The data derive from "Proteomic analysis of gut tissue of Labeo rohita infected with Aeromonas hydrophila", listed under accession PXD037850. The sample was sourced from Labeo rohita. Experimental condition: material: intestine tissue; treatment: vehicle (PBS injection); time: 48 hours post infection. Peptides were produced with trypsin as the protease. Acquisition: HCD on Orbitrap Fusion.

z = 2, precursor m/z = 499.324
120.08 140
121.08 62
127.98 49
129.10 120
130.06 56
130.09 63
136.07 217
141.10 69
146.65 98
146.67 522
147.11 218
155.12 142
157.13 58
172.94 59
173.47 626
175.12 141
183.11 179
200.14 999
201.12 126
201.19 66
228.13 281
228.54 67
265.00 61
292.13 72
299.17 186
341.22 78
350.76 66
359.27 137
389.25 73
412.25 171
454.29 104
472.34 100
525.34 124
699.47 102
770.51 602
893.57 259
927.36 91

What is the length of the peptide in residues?
Number of residues: 9.

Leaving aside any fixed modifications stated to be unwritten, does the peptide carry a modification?
No modification to report.

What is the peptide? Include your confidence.
NLANILLVK (95%)

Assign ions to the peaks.
200.14 a2+, 770.51 y7+, 228.13 b2+, 147.11 y1+, 299.17 b3+, 412.25 LANI internal, 359.27 y3+, 129.10 y1-H2O+, 699.47 y6+, 472.34 y4+, 341.22 NIL internal, 130.09 y1-NH3+

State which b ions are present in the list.
b2 and b3.

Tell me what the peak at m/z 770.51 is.
The peak at m/z 770.51 is the ion y7+, which here means the last 7 residues (ANILLVK), charge 1+.